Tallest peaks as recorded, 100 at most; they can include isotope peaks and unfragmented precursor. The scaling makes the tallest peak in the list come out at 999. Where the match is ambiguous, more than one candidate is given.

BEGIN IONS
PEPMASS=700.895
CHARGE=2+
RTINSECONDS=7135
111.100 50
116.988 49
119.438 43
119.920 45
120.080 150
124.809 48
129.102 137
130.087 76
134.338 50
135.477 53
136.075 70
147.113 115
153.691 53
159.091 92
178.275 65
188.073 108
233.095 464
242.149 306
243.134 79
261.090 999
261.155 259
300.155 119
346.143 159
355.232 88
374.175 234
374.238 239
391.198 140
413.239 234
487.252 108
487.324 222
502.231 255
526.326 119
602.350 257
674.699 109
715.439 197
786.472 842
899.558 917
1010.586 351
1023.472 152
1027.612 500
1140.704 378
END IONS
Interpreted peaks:
129.102,y1-H2O+
130.087,y1-NH3+
147.113,y1+
233.095,a2+
242.149,internal LQ
243.134,internal EL
261.090,b2+
261.155,y2+
300.155,internal AID
355.232,internal LQL
374.175,b3+
374.238,y3+
413.239,internal LAID
487.324,y4+
502.231,b4+
602.350,y5+
715.439,y6+
786.472,y7+
899.558,y8+
1010.586,y9-NH3+
1027.612,y9+
1140.704,y10+
Putative peptide: MELQLAIDLLNK
Chance of being right: 99%
Alternative assignments: none in contention
Mods: none; Backbone bonds with an ion: 10 of 11; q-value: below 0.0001; Source protein: 3-hexulose-6-phosphate synthase (SAV0570, Q99W39); Taxon: Staphylococcus aureus; Order not shown by the fragments: M1-E2

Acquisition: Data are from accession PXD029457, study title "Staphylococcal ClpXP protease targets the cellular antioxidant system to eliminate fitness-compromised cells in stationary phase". In terms of species, the sample is from Staphylococcus aureus. Digestion: trypsin. The mass spectrometer used for acquisition was Orbitrap Fusion Lumos.